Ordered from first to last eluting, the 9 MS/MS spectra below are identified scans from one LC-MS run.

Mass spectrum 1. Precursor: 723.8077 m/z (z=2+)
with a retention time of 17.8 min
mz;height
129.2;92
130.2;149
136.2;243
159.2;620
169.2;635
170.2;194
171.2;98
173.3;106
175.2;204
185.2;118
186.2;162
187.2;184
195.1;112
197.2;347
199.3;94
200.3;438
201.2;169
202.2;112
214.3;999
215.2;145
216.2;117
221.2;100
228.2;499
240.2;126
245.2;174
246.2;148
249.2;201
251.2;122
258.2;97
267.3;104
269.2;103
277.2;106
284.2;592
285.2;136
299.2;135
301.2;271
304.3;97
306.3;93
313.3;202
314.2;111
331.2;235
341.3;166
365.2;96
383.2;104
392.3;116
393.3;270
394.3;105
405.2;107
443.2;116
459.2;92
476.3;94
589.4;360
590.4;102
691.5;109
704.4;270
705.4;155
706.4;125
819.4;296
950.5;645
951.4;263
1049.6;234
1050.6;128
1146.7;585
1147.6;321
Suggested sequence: WNPVMDDNGNER
Posterior probability: 99%
Chemical formula: C59H87N19O22S; Protein: Hemocytin isoform X1 (LOC411597, A0A7M7GRN2); Residues whose order the peaks leave open: W1-N2, N8-N10
Ion assignments: 175.2 (y1) | 304.3 (y2) | 589.4 (y5) | 704.4 (y6) | 819.4 (y7) | 950.5 (y8) | 1049.6 (y9) | 1146.7 (y10) | 301.2 (b2) | 284.2 (b2-NH3) | 590.4 (y5+i) | 705.4 (y6+i) | 951.4 (y8+i) | 1050.6 (y9+i) | 1147.6 (y10+i)

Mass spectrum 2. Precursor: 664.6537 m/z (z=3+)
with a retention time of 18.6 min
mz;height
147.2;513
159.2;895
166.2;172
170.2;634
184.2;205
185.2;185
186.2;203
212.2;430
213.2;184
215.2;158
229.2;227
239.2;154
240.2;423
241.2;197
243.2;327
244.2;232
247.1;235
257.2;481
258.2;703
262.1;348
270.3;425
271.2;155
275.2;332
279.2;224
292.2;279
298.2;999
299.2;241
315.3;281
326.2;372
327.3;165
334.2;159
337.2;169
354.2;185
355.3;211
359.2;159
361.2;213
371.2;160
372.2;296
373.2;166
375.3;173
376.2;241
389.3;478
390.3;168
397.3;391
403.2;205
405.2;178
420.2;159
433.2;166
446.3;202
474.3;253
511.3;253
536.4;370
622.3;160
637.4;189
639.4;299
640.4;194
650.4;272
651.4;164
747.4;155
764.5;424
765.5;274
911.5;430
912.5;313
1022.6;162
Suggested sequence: WKPNNANQQFNNFNQK
Posterior probability: 99%
Chemical formula: C88H126N28O26; Residues whose order the peaks leave open: W1-K2, P3-Q9
Ion assignments: 147.2 (y1) | 275.2 (y2) | 389.3 (y3) | 536.4 (y4) | 650.4 (y5) | 764.5 (y6) | 911.5 (y7) | 315.3 (b2) | 257.2 (y2-H2O) | 258.2 (y2-NH3) | 372.2 (y3-NH3) | 747.4 (y6-NH3) | 298.2 (b2-NH3) | 622.3 (b5-H2O) | 159.2 (immonium W) | 390.3 (y3+i) | 912.5 (y7+i)

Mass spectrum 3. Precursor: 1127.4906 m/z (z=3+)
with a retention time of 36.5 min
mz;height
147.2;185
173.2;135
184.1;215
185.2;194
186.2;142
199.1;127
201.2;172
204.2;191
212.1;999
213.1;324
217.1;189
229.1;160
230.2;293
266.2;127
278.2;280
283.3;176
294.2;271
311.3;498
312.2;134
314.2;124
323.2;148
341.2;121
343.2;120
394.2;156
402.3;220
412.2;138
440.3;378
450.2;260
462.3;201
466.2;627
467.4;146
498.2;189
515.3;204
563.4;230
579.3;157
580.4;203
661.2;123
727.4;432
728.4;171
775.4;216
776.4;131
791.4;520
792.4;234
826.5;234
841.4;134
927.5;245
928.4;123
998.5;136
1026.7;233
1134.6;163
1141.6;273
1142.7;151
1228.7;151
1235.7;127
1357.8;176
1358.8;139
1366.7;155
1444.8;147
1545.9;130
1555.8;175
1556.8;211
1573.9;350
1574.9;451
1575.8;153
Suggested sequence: ISFNINHTVDSESEPN[Deamidated]VEMTNDNPDIGDM[Oxidation]K at M+1
Posterior probability: 85%
Chemical formula: C139H215N37O57S2; Protein: Complement component 1 Q subcomponent-binding protein, mitochondrial (413762, A0A7M7R724); Residues whose order the peaks leave open: I1-S2, F3-N4, I5-H7, P15-E18, N21-N23, P24-D25, G27-D28
Ion assignments: 147.2 (y1) | 294.2 (y2) | 466.2 (y4) | 579.3 (y5) | 791.4 (y7) | 1134.6 (y10) | 1235.7 (y11) | 1366.7 (y12) | 201.2 (b2) | 462.3 (b4) | 826.5 (b7) | 927.5 (b8) | 1026.7 (b9) | 1141.6 (b10) | 1228.7 (b11) | 1357.8 (b12) | 1444.8 (b13) | 1573.9 (b14) | 1555.8 (b14-H2O) | 173.2 (a2) | 467.4 (y4+i) | 792.4 (y7+i) | 928.4 (b8+i) | 1142.7 (b10+i) | 1358.8 (b12+i)

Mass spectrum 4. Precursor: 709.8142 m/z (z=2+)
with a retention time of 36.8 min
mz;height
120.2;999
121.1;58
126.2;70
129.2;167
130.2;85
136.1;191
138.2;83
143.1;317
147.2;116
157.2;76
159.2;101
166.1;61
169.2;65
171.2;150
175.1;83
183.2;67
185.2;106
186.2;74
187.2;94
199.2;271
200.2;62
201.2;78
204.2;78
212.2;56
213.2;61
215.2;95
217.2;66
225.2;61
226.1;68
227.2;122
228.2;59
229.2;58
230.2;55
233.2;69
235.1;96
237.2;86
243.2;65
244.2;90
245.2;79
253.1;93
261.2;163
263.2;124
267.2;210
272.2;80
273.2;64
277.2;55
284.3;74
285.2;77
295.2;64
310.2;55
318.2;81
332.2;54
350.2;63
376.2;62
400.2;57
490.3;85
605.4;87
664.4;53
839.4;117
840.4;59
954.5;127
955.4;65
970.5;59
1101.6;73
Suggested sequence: GIFFDSFDNDNK
Posterior probability: 99%
Chemical formula: C64H87N15O22; Protein: Protein ERGIC-53 (550798, A0A7M7LRS3); Residues whose order the peaks leave open: G1-I2, S6-F7
Ion assignments: 147.2 (y1) | 261.2 (y2) | 376.2 (y3) | 490.3 (y4) | 605.4 (y5) | 839.4 (y7) | 954.5 (y8) | 1101.6 (y9) | 171.2 (b2) | 318.2 (b3) | 129.2 (y1-H2O) | 243.2 (y2-H2O) | 244.2 (y2-NH3) | 143.1 (a2) | 120.2 (immonium F) | 840.4 (y7+i) | 955.4 (y8+i)

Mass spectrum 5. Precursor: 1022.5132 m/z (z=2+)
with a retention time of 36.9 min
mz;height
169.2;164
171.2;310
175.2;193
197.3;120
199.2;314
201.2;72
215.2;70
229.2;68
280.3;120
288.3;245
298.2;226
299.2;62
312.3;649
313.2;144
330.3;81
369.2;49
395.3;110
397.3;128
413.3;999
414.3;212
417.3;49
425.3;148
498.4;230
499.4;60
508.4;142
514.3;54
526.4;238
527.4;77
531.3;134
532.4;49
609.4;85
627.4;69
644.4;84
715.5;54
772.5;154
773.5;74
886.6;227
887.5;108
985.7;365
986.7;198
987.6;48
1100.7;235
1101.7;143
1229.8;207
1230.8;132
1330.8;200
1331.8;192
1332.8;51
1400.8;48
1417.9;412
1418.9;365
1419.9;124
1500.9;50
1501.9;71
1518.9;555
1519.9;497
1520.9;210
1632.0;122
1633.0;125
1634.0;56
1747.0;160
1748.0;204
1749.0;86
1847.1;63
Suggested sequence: TPVDITSTEDVNGAINEIR
Posterior probability: 99%
Chemical formula: C85H142N24O34; Protein: 3-hydroxyacyl-CoA dehydrogenase type-2 (725274, A0A7M7G1R7); Residues whose order the peaks leave open: T1-P2
Ion assignments: 175.2 (y1) | 288.3 (y2) | 417.3 (y3) | 531.3 (y4) | 644.4 (y5) | 715.5 (y6) | 772.5 (y7) | 886.6 (y8) | 985.7 (y9) | 1100.7 (y10) | 1229.8 (y11) | 1330.8 (y12) | 1417.9 (y13) | 1518.9 (y14) | 1632.0 (y15) | 1747.0 (y16) | 199.2 (b2) | 298.2 (b3) | 413.3 (b4) | 526.4 (b5) | 627.4 (b6) | 514.3 (y4-NH3) | 1500.9 (y14-H2O) | 1501.9 (y14-NH3) | 280.3 (b3-H2O) | 395.3 (b4-H2O) | 508.4 (b5-H2O) | 609.4 (b6-H2O) | 171.2 (a2) | 498.4 (a5) | 414.3 (b4+i) | 527.4 (b5+i) | 532.4 (y4+i) | 773.5 (y7+i) | 887.5 (y8+i) | 986.7 (y9+i) | 1101.7 (y10+i) | 1230.8 (y11+i) | 1331.8 (y12+i) | 1418.9 (y13+i) | 1519.9 (y14+i) | 1633.0 (y15+i) | 1748.0 (y16+i)

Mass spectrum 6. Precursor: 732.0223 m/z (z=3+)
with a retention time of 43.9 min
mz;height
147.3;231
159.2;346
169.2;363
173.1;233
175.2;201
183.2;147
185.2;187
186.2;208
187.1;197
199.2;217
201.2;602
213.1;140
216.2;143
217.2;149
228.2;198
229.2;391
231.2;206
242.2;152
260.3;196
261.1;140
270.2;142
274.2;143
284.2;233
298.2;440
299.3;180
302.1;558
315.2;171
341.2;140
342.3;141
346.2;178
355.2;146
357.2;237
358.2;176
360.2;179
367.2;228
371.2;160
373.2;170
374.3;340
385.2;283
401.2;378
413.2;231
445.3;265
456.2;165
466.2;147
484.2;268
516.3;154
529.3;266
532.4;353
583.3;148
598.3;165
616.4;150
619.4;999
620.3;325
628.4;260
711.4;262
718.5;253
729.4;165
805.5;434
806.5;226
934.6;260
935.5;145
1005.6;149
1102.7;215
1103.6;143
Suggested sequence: N[Deamidated]GEVQSIFTDPAESVSSANLK
Posterior probability: 98%
Chemical formula: C93H148N24O37; Protein: Microsomal triglyceride transfer protein large subunit (551250, A0A7M7R9P8); Residues whose order the peaks leave open: N1-G2, F8-D10
Ion assignments: 147.3 (y1) | 260.3 (y2) | 374.3 (y3) | 445.3 (y4) | 532.4 (y5) | 619.4 (y6) | 718.5 (y7) | 805.5 (y8) | 934.6 (y9) | 1005.6 (y10) | 1102.7 (y11) | 173.1 (b2) | 302.1 (b3) | 401.2 (b4) | 529.3 (b5) | 616.4 (b6) | 729.4 (b7) | 242.2 (y2-H2O) | 357.2 (y3-NH3) | 598.3 (b6-H2O) | 711.4 (b7-H2O) | 274.2 (a3) | 373.2 (a4) | 620.3 (y6+i) | 806.5 (y8+i) | 935.5 (y9+i) | 1103.6 (y11+i)

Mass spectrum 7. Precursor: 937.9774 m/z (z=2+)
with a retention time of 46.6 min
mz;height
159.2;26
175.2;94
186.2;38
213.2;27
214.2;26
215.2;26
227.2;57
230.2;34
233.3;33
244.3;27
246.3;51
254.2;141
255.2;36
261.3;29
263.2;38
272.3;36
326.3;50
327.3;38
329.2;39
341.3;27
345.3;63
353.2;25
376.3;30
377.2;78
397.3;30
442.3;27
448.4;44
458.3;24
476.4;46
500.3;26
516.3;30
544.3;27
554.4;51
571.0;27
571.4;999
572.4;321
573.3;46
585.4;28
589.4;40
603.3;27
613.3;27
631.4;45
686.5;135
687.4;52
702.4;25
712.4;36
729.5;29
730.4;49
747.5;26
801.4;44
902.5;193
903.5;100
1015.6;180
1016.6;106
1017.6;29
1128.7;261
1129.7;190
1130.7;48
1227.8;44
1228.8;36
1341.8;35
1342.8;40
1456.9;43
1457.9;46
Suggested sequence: GTIFDNVLITDDPEVAR
Posterior probability: 99%
Chemical formula: C82H131N21O29; Protein: Calreticulin (409165, A0A7M7GLV6); Residues whose order the peaks leave open: G1-T2, P13-E14
Ion assignments: 175.2 (y1) | 246.3 (y2) | 345.3 (y3) | 571.4 (y5) | 686.5 (y6) | 801.4 (y7) | 902.5 (y8) | 1015.6 (y9) | 1128.7 (y10) | 1227.8 (y11) | 1341.8 (y12) | 1456.9 (y13) | 159.2 (b2) | 272.3 (b3) | 747.5 (b7) | 554.4 (y5-NH3) | 254.2 (b3-H2O) | 516.3 (b5-H2O) | 631.4 (b6-NH3) | 729.5 (b7-H2O) | 730.4 (b7-NH3) | 244.3 (a3) | 572.4 (y5+i) | 687.4 (y6+i) | 903.5 (y8+i) | 1016.6 (y9+i) | 1129.7 (y10+i) | 1228.8 (y11+i) | 1457.9 (y13+i)

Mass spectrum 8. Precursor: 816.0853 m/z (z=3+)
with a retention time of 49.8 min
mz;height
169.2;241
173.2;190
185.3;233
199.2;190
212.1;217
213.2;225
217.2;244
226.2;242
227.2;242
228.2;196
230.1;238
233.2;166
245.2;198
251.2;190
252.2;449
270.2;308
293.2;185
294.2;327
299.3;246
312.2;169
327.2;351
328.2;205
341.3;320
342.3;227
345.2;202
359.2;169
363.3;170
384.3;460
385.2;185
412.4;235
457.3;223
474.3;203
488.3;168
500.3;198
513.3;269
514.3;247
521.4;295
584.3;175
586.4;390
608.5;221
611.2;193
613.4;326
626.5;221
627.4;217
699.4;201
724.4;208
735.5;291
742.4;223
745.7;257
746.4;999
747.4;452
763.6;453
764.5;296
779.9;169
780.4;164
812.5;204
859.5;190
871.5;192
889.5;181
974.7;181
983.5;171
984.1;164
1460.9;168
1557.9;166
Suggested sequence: QDTQGVIFPPVYEILPQHHLD
Posterior probability: 90%
Chemical formula: C113H168N28O33; Protein: Hexamerin 110 (hex110, A7XZB1); Residues whose order the peaks leave open: Q1-D2, Q4-I7, P10-I14, P16-Q17, H19-D21
Ion assignments: 384.3 (y3) | 521.4 (y4) | 746.4 (y6) | 859.5 (y7) | 1460.9 (y12) | 1557.9 (y13) | 735.5 (y19^3) | 345.2 (b3) | 742.4 (b7) | 889.5 (b8) | 226.2 (b2-H2O) | 227.2 (b2-NH3) | 327.2 (b3-H2O) | 513.3 (b5-NH3) | 724.4 (b7-H2O) | 871.5 (b8-H2O) | 747.4 (y6+i)

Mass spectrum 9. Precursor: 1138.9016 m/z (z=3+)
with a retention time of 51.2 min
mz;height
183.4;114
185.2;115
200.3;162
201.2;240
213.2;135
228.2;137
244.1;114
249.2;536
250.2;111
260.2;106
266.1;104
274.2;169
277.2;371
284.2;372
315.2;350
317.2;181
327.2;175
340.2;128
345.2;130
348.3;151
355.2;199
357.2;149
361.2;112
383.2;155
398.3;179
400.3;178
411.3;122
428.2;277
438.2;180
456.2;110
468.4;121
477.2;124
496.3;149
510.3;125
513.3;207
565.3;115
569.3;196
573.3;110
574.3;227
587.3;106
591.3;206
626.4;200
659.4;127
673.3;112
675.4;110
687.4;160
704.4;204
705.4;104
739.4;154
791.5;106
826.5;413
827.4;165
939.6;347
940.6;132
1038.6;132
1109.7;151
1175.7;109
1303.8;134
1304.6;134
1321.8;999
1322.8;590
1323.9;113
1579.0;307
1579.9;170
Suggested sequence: YIAENLVEN[Deamidated]GATMQMGIGSIPDAVLSLLDNHK
Posterior probability: 95%
Chemical formula: C148H240N38O50S2; Protein: Uncharacterized protein LOC409180 isoform X1 (LOC409180, A0A7M7IMH5); Residues whose order the peaks leave open: Y1-I2, V7-I17, G18-I20, P21-D22, H31-K32
Ion assignments: 284.2 (y2) | 398.3 (y3) | 513.3 (y4) | 626.4 (y5) | 739.4 (y6) | 826.5 (y7) | 939.6 (y8) | 1038.6 (y9) | 1109.7 (y10) | 1321.8 (y12) | 1579.0 (y15) | 277.2 (b2) | 348.3 (b3) | 477.2 (b4) | 591.3 (b5) | 704.4 (b6) | 266.1 (y2-H2O) | 496.3 (y4-NH3) | 1303.8 (y12-H2O) | 573.3 (b5-H2O) | 574.3 (b5-NH3) | 687.4 (b6-NH3) | 249.2 (a2) | 1175.7 (b11 or y23-H2O^2) | 705.4 (b6+i) | 827.4 (y7+i) | 1304.6 (y12-H2O+i) | 1322.8 (y12+i) | 1579.9 (y15+i)

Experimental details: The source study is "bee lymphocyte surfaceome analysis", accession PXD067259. The sample was prepared from Apis mellifera. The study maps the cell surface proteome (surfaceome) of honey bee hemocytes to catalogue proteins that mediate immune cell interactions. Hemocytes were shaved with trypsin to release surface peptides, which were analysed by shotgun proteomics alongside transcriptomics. Sample conditions: material: hemocytes; extract: cell-surface tryptic shaving peptides. Protein cleavage by trypsin. Spectra from Orbitrap Exploris 240, fragmentation method HCD. Fragment tolerance: 0.5 m/z.